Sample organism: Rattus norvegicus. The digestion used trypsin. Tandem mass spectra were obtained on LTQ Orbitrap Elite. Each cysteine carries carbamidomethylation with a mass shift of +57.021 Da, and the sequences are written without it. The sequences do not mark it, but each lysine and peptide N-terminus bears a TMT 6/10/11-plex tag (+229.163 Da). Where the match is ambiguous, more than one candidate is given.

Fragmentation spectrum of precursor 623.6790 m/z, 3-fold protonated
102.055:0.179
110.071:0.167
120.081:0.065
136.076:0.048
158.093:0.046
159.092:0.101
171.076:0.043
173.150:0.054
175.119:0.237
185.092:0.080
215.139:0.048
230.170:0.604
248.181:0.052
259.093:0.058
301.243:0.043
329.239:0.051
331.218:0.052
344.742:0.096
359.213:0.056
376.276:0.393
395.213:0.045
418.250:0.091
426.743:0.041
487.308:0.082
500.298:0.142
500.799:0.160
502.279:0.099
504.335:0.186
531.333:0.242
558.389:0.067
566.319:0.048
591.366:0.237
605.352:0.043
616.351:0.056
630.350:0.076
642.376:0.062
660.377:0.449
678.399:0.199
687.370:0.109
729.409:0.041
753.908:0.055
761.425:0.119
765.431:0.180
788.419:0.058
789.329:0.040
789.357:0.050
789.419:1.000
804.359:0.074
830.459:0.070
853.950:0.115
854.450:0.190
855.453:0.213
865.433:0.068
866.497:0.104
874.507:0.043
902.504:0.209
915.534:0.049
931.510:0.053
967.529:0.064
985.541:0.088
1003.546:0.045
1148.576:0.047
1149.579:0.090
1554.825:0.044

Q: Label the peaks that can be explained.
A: 102.06 is imm E | 215.14 is TI internal | 230.17 is whole tag | 259.09 is EE internal | 376.28 is y(1) | 418.25 is b(2) | 487.31 is y(2)-17 | 504.34 is y(2) | 531.33 is b(3) | 591.37 is y(3) | 660.38 is b(4) | 678.40 is y(4) | 761.43 is a(5) | 765.43 is y(5) | 789.42 is b(5) | 874.51 is a(6) | 902.50 is b(6) | 967.53 is y(7) | 985.54 is b(7)-18 | 1003.55 is b(7)

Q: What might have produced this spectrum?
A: STIEEITTSSSQK
Match confidence: 99%

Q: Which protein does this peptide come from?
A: Alpha-internexin (Ina, P23565), residues 492 to 504.

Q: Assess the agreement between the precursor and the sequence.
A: Theoretical m/z 623.6788; mass error +0.4 ppm.

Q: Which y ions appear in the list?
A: y1, y2, y3, y4, y5 and y7.

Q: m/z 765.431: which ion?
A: The signal at m/z 765.431 is annotated y(5): the last 5 residues (SSSQK), charge 1+.